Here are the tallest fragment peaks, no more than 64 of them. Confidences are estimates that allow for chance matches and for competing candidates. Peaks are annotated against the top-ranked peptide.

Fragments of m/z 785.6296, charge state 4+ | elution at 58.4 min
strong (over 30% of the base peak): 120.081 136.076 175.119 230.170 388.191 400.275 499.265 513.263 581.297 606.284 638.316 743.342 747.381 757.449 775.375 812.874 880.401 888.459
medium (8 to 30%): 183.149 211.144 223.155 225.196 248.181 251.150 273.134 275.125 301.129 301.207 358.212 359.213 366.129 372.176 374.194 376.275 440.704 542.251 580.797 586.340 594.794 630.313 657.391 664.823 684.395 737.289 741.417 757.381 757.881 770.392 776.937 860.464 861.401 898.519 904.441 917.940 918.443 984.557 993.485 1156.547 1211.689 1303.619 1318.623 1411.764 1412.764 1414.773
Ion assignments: Imm-F (120.081), Imm-Y (136.076), y(1) (175.119), int. PI-CO (183.149), int. PI (211.144), int. HL-CO (223.155), cleaved tag (230.170), int. HL (251.150), int. HY-CO (273.134), int. HH (275.125), int. HY (301.129), int. PIF (358.212), int. SYD (366.129), y(6)²⁺ (372.176), b(5)²⁺ (388.191), y(7)²⁺ (440.704), b(7)²⁺ (513.263), b(12)³⁺ (542.251), b(3) (581.297), b(8)²⁺ (594.794), y(5) (606.284), b(9)²⁺ (630.313), b(4) (638.316), b(10)-H2O²⁺ (664.823), y(6) (743.342), a(5) (747.381), y(12)²⁺ (757.381), y(12)²⁺+i (757.881), b(5) (775.375), b(12)²⁺ (812.874), a(6) (860.464), b(13)²⁺ (861.401), y(7) (880.401), b(6) (888.459), b(14)²⁺ (917.940), b(14)²⁺+i (918.443), y(8) (993.485), y(9) (1156.547), y(10) (1303.619)
Call: (tmt)-YGMGHLHYASYDPIFYIHHSQTDR as its M+2 isotope
Certainty: near certain
Not ruled out: n/a
Modifications: a TMT 6/10/11-plex tag on the N-terminus; Molecular formula: C141[13C]4H202N37[15N]O39S; Share of listed intensity explained: 74%; Bond coverage: 16 of 23; Order not fixed by the main ion series: Y1-M3, S10-D12, S20-D23

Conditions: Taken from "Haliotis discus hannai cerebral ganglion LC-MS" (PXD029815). Taxon: Haliotis discus hannai. The sample: run type: fraction series; material: cerebral ganglion; time of day: 00:00 (group D) and 12:00 (group L) mixed in TMT set. Enzyme used for proteolysis: trypsin. Instrument and fragmentation method: LTQ FT, HCD.